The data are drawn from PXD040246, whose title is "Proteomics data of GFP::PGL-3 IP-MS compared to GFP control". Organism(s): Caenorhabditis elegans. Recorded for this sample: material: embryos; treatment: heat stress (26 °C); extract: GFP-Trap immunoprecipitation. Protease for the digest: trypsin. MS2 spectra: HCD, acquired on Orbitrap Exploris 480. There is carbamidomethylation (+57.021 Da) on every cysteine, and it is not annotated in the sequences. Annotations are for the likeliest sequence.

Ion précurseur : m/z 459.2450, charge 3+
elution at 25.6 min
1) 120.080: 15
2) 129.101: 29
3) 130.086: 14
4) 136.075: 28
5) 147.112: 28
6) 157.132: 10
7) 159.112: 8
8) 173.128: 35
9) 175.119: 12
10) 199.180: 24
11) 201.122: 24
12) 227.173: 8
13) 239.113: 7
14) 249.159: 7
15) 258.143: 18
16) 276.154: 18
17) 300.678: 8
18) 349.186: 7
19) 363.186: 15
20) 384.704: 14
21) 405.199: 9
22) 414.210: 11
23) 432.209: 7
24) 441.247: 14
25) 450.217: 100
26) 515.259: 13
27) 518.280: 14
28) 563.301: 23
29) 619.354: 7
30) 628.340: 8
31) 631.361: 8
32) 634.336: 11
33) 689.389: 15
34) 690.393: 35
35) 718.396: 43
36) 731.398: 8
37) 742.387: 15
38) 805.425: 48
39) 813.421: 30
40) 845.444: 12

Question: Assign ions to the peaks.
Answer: y1 at 147.112, y2 at 276.154, y3 at 363.186, y4 at 450.217, y5 at 563.301, y6 at 634.336, b3 at 414.210, b4 at 515.259, b5 at 628.340, b6 at 742.387, b7 at 813.421, y1-H2O at 129.101, y1-NH3 at 130.086, y2-H2O at 258.143, y4-H2O at 432.209, a2 at 249.159, internal IS-CO at 173.128, internal IS at 201.122, internal HT at 239.113, imm. Y at 136.075

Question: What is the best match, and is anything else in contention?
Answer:
- YLHTLNAISSEK | near certain

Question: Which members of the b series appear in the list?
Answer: b3, b4, b5, b6 and b7.

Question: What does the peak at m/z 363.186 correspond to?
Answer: mz=363.186; ion=y3; description=the last 3 residues (SEK), charge 1+

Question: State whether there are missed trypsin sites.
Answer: No site was missed.

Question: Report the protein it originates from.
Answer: Stomatin-1 (sto-1, Q19200), residues 261 to 272.